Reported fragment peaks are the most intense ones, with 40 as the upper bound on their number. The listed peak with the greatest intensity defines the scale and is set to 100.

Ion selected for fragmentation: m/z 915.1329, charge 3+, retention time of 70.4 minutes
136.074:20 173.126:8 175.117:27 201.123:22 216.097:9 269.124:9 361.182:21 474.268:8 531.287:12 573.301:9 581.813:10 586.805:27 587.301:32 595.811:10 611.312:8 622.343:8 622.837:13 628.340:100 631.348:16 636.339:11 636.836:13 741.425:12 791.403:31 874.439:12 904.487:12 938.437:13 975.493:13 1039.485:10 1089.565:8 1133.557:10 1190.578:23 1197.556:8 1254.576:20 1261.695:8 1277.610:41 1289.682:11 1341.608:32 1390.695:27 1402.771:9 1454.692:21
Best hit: DIRKDLYANTVLSGGTTM[Oxidation]YPGIADR
Match probability: 99%
Explained intensity: 90%
Bonds covered: 16 of 24
Assignments:
y1+ 175.117
y3+ 361.182
y4+ 474.268
y5+ 531.287
y7+ 791.403
y8+ 938.437
y9+ 1039.485
y11+ 1197.556
y12+ 1254.576
y13+ 1341.608
y14+ 1454.692
b5+ 628.340
b6+ 741.425
b7+ 904.487
b9+ 1089.565
b10++ 595.811
b11+ 1289.682
b12+ 1402.771
y8-CH4SO+ 874.439
y9-CH4SO+ 975.493
y11-CH4SO+ 1133.557
y12-CH4SO+ 1190.578
y13-CH4SO+ 1277.610
y14-CH4SO+ 1390.695
b5-NH3+ 611.312
b10-H2O++ 586.805
b10-NH3++ 587.301
b11-H2O++ 636.339
b11-NH3++ 636.836
a2+ 201.123
a11+ 1261.695
internal NT 216.097
Imm-Y 136.074

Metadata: Taxon: Homo sapiens. Conditions of this sample: clinical group: histologically normal; time: fetal; material: liver; extract: basic reversed-phase peptide fractionation; method: basic reversed-phase fractionation, LTQ Orbitrap Elite; fraction: 27. Method used for fragmentation: HCD.